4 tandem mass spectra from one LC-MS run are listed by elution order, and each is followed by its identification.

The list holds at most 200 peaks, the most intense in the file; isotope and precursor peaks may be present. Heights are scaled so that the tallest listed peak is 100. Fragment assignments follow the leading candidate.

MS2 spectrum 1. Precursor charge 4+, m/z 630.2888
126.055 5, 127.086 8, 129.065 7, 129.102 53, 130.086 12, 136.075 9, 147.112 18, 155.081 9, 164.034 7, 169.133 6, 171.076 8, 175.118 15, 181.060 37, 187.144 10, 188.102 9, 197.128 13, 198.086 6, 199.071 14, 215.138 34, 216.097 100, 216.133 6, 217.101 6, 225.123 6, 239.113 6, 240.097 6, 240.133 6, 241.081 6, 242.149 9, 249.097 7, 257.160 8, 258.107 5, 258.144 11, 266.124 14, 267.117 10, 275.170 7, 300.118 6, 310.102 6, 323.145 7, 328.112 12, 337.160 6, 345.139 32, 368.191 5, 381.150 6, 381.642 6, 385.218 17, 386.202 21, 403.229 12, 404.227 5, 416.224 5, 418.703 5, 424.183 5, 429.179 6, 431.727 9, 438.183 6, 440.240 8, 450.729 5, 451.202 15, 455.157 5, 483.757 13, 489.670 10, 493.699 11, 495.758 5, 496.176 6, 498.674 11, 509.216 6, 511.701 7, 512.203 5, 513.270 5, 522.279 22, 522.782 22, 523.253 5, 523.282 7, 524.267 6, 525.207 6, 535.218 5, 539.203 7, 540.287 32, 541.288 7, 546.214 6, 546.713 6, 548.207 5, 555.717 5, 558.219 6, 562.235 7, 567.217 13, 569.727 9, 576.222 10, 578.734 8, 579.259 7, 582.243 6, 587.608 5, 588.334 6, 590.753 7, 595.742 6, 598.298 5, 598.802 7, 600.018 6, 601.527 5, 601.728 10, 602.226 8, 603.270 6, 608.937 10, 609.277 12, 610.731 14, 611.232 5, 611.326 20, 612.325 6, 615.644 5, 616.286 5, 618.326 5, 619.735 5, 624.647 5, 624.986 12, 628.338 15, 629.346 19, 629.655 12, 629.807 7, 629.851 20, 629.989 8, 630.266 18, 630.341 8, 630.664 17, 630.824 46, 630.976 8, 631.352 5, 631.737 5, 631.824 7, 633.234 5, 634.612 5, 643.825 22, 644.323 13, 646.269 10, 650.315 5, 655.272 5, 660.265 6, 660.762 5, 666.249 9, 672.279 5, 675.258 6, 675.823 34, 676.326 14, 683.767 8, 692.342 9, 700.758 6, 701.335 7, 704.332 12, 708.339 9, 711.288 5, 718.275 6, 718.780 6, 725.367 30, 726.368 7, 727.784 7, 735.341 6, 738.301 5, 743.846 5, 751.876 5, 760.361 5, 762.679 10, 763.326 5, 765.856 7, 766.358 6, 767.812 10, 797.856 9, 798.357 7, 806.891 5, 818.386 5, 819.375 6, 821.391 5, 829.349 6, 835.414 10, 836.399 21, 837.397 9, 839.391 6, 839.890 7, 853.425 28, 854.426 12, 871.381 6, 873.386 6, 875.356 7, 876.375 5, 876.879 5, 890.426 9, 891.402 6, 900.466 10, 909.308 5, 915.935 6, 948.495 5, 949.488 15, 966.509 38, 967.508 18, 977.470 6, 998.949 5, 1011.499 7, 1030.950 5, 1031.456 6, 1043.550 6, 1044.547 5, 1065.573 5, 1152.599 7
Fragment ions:
mz,ion
147.112,y1 +K
275.170,y2 +Q
403.229,y3 +Q
540.287,y4 +H
611.326,y5 +A
725.367,y6 +N
853.425,y7 +Q
966.509,y8 +L
483.757,y8++
1065.573,y9 +V
1152.599,y10 +S
915.935,y15++
216.097,b2 +SQ
345.139,b3 +E
683.767,b11++
129.102,y1-H2O
130.086,y1-NH3
257.160,y2-H2O
258.144,y2-NH3
385.218,y3-H2O
386.202,y3-NH3
522.279,y4-H2O
708.339,y6-NH3
836.399,y7-NH3
418.703,y7-NH3++
949.488,y8-NH3
198.086,b2-H2O
199.071,b2-NH3
328.112,b3-NH3
675.258,b11-NH3++
718.275,b12-H2O++
767.812,b13-H2O++
188.102,a2
323.145,internal-NAH
337.160,internal-AHQ
381.150,internal-DHQ
451.202,internal-QNAH
496.176,internal-DDHQ
217.101,b2 13C
523.282,y4-H2O 13C
541.288,y4 13C
612.325,y5 13C
718.780,b12-H2O++ 13C
726.368,y6 13C
837.397,y7-NH3 13C
854.426,y7 13C
967.508,y8 13C
Top hit: SQEIDDHQHEM(ox)SVLQNAHQQK
Certainty: near certain, 99%

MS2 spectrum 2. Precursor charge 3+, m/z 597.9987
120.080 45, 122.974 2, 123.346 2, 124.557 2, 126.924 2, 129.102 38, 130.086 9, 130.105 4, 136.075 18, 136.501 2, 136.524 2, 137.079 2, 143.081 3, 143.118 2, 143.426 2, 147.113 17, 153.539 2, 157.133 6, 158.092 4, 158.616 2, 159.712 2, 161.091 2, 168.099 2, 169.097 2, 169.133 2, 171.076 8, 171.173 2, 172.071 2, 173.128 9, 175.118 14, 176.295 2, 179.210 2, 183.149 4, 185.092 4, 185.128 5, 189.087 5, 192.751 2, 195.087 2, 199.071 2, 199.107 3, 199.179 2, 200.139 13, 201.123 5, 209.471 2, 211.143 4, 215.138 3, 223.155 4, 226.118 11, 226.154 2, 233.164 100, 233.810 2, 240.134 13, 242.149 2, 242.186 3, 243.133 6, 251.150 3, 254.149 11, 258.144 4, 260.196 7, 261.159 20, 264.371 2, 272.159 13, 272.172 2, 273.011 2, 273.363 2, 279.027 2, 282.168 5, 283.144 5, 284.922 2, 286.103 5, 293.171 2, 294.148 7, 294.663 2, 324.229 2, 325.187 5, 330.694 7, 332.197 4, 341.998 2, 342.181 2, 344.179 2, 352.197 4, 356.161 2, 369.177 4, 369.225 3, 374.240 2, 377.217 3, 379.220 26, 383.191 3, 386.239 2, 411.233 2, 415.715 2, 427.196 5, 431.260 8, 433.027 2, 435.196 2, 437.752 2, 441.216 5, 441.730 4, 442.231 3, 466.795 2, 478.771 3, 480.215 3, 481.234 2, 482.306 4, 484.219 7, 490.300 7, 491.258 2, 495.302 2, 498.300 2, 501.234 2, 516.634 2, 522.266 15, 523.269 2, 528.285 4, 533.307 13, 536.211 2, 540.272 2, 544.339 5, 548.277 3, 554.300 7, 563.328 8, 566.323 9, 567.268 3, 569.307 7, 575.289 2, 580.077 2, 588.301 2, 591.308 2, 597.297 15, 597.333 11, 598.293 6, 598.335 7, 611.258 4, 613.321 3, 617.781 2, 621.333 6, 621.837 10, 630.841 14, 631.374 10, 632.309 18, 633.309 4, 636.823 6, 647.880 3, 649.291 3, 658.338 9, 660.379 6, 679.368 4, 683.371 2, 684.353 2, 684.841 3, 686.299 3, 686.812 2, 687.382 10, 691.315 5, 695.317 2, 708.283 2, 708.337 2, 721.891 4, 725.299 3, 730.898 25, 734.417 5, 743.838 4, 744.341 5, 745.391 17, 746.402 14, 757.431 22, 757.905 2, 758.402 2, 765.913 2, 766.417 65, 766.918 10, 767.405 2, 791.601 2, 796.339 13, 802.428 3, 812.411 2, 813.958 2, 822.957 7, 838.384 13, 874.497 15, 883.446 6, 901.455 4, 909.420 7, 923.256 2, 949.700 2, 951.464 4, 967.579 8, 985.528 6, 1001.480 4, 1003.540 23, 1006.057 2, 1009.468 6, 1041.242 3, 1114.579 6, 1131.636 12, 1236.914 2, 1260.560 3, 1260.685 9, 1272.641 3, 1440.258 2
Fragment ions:
mz,ion
147.113,y1 +K
260.196,y2 +L
374.240,y3 +N
431.260,y4 +G
544.339,y5 +L
631.374,y6 +S
874.497,y8 +KD
437.752,y8++
1003.540,y9 +E
1131.636,y10 +K
566.323,y10++
1260.685,y11 +E
630.841,y11++
687.382,y12++ +I
730.898,y13++ +S
766.417,y14++ +A
822.957,y15++ +I
261.159,b2 +FI
332.197,b3 +A
129.102,y1-H2O
130.086,y1-NH3
242.186,y2-H2O
985.528,y9-H2O
621.837,y11-H2O++
721.891,y13-H2O++
813.958,y15-H2O++
901.455,b8-NH3
233.164,a2
157.133,internal-IA-CO
172.071,internal-GN
173.128,internal-SI-CO
185.128,internal-IA
201.123,internal-SI
215.138,internal-IE-CO
240.134,internal-EK-H2O
243.133,internal-IE
254.149,internal-IAS-H2O
258.144,internal-EK
272.159,internal-IAS
386.239,internal-KEK
120.080,imm F
130.105,y1-H2O 13C
766.918,y14++ 13C
Top hit: FIASIEKEKDSLGNLK
Certainty: near certain, 99%

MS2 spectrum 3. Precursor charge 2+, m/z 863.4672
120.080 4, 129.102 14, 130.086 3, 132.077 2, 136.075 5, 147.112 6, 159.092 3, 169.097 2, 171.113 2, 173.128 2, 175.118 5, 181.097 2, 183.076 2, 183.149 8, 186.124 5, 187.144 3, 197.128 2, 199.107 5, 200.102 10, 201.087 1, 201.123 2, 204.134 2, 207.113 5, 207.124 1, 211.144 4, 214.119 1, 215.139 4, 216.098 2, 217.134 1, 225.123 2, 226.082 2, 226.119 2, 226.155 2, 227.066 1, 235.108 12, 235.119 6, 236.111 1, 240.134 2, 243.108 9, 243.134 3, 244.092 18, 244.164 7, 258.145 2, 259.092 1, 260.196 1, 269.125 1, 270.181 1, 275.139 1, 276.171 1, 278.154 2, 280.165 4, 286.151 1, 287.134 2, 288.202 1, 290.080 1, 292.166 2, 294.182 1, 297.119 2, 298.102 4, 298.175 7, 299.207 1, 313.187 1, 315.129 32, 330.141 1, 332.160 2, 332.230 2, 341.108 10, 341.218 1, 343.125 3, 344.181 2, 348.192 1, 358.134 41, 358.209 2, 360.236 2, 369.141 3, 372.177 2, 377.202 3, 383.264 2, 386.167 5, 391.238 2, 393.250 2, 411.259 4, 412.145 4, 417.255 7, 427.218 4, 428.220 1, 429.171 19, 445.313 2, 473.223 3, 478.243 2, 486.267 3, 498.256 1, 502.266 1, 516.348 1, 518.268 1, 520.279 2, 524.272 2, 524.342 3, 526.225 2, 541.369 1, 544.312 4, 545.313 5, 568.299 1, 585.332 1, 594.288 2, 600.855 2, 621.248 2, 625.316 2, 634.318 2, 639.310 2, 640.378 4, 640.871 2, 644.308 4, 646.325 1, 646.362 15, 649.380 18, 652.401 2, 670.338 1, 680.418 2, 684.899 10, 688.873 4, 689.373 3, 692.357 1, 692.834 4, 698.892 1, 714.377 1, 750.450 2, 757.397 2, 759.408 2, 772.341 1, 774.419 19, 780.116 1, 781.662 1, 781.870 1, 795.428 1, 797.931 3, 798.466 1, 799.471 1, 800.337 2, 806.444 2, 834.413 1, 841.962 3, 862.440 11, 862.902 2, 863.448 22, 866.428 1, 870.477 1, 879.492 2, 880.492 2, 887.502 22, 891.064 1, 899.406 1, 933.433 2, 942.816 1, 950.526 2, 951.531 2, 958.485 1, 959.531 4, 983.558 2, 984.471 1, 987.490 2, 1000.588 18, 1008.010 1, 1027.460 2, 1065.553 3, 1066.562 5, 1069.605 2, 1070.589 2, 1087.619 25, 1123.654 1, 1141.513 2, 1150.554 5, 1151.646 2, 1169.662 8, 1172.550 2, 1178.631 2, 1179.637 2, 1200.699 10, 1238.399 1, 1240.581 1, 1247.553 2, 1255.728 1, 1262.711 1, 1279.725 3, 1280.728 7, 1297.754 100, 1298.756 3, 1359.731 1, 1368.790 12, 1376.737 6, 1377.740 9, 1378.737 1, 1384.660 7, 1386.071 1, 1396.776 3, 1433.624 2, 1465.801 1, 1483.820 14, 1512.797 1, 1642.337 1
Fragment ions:
mz,ion
147.112,y1 +K
360.236,y3 +GR
417.255,y4 +G
545.313,y5 +Q
646.362,y6 +T
774.419,y7 +Q
887.502,y8 +L
1000.588,y9 +L
1087.619,y10 +S
544.312,y10++
1200.699,y11 +L
600.855,y11++
1297.754,y12 +P
649.380,y12++
1368.790,y13 +A
684.899,y13++
1483.820,y14 +D
806.444,y15++ +Q
243.108,b2 +(carb)-AQ
358.134,b3 +D
429.171,b4 +A
526.225,b5 +P
639.310,b6 +L
129.102,y1-H2O
130.086,y1-NH3
757.397,y7-NH3
870.477,y8-NH3
983.558,y9-NH3
1069.605,y10-H2O
1070.589,y10-NH3
1280.728,y12-NH3
640.378,y12-H2O++
640.871,y12-NH3++
1465.801,y14-H2O
797.931,y15-NH3++
226.082,b2-NH3
341.108,b3-NH3
412.145,b4-NH3
330.141,a3
169.097,internal-AP
173.128,internal-LS-CO
183.149,internal-PL-CO
201.123,internal-LS
211.144,internal-PL
216.098,internal-QD-CO
244.092,internal-QD
269.125,internal-TQG-H2O
280.165,internal-PLS-H2O
287.134,internal-TQG
298.175,internal-PLS
315.129,internal-QDA
411.259,internal-PLSL
524.342,internal-PLSLL
652.401,internal-PLSLLQ
1298.756,y12 13C
Top hit: (carb)-AQDAPLSLLQTQGGRK
Certainty: near certain, 99%

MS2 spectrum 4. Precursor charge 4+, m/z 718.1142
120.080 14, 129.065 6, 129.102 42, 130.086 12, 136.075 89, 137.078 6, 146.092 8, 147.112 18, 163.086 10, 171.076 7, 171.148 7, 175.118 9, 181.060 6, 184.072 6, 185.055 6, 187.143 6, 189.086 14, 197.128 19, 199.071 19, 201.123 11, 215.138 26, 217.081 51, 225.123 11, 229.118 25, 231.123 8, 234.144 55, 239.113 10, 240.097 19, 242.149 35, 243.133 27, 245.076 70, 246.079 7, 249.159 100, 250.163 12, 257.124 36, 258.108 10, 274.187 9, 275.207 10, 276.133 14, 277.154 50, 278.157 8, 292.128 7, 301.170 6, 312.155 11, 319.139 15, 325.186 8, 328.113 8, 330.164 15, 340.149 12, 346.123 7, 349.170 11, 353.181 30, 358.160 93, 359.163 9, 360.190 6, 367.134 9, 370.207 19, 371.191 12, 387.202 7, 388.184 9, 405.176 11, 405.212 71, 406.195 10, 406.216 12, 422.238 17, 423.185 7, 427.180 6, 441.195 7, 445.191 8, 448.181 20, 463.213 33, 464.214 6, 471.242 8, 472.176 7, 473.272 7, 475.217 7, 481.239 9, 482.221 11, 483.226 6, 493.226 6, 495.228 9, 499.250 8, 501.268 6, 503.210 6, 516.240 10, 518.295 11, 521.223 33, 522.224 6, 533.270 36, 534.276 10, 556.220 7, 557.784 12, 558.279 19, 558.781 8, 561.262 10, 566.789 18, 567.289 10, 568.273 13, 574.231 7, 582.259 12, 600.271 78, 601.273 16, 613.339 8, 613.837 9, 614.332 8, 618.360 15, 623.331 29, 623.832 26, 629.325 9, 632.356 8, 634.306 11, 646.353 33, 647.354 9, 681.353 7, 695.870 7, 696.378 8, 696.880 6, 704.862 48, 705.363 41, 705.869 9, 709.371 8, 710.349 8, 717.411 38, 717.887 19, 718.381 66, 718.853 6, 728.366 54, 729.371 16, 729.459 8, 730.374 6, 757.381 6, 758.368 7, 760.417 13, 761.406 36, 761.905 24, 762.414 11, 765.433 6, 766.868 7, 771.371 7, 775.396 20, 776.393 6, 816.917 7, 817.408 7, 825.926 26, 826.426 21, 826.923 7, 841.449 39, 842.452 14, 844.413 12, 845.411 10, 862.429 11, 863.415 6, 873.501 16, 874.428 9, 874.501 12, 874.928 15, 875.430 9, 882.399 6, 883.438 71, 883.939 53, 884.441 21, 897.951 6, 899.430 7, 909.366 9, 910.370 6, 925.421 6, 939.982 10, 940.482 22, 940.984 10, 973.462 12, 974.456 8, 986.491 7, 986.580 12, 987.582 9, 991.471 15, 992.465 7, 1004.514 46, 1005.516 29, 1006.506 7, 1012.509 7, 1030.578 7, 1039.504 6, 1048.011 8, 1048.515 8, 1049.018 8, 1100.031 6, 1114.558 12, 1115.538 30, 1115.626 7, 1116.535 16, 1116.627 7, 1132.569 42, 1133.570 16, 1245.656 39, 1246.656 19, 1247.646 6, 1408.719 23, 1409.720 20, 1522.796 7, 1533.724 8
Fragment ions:
mz,ion
147.112,y1 +K
234.144,y2 +S
349.170,y3 +D
463.213,y4 +N
600.271,y5 +H
728.366,y6 +K
841.449,y7 +I
1004.514,y8 +Y
1132.569,y9 +Q
566.789,y9++
1245.656,y10 +I
623.331,y10++
1408.719,y11 +Y
704.862,y11++
761.406,y12++ +L
825.926,y13++ +E
883.438,y14++ +D
939.982,y15++ +I
1048.011,y17++ +SE
277.154,b2 +YL
405.212,b3 +Q
533.270,b4 +Q
646.353,b5 +L
775.396,b6 +E
862.429,b7 +S
991.471,b8 +E
129.102,y1-H2O
130.086,y1-NH3
582.259,y5-H2O
292.128,y5-NH3++
710.349,y6-H2O
1114.558,y9-H2O
1115.538,y9-NH3
557.784,y9-H2O++
558.279,y9-NH3++
816.917,y13-H2O++
817.408,y13-NH3++
874.428,y14-H2O++
874.928,y14-NH3++
1039.504,y17-NH3++
387.202,b3-H2O
388.184,b3-NH3
516.240,b4-NH3
629.325,b5-NH3
757.381,b6-H2O
758.368,b6-NH3
844.413,b7-H2O
973.462,b8-H2O
249.159,a2
618.360,a5
189.086,internal-ES-CO
199.071,internal-ES-H2O
201.123,internal-ID-CO
215.138,internal-LE-CO
217.081,internal-ES
225.123,internal-LE-H2O
229.118,internal-ID
242.149,internal-LQ
243.133,internal-LE
245.076,internal-DE
257.124,internal-QQ
312.155,internal-LES-H2O
328.113,internal-ESE-H2O
330.164,internal-LES
340.149,internal-EID-H2O
346.123,internal-ESE
353.181,internal-QLE-H2O
358.160,internal-EID
367.134,internal-HND
370.207,internal-LQQ
371.191,internal-QLE
406.195,internal-ELY
445.191,internal-SEID
471.242,internal-IDEL
495.228,internal-KHND
499.250,internal-QQLE
518.295,internal-LYIQ
521.223,internal-DELY
568.273,internal-YIQY
136.075,imm Y
137.078,imm Y 13C
246.079,internal-DE 13C
250.163,a2 13C
278.157,b2 13C
359.163,internal-EID 13C
406.216,b3 13C
464.214,y4 13C
522.224,internal-DELY 13C
534.276,b4 13C
558.781,y9-NH3++ 13C
567.289,y9++ 13C
601.273,y5 13C
623.832,y10++ 13C
647.354,b5 13C
705.363,y11++ 13C
705.869,y11++ 13C2
729.371,y6 13C
730.374,y6 13C2
761.905,y12++ 13C
776.393,b6 13C
826.426,y13++ 13C
826.923,y13++ 13C2
842.452,y7 13C
845.411,b7-H2O 13C
875.430,y14-NH3++ 13C
883.939,y14++ 13C
884.441,y14++ 13C2
1005.516,y8 13C
1048.515,y17++ 13C
1049.018,y17++ 13C2
1116.535,y9-NH3 13C
1133.570,y9 13C
1246.656,y10 13C
1409.720,y11 13C
Top hit: YLQQLESEIDELYIQYIKHNDSK
Certainty: near certain, 99%

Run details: The sample was sourced from Homo sapiens. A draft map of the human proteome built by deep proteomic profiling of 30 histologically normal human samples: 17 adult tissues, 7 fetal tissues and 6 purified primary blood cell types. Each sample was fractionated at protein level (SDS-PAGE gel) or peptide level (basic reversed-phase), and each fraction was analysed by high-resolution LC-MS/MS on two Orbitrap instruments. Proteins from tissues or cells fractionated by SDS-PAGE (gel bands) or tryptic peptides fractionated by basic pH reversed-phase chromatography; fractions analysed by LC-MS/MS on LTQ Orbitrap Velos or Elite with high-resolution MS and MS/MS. Cleavage enzyme: trypsin. Ions fragmented via HCD.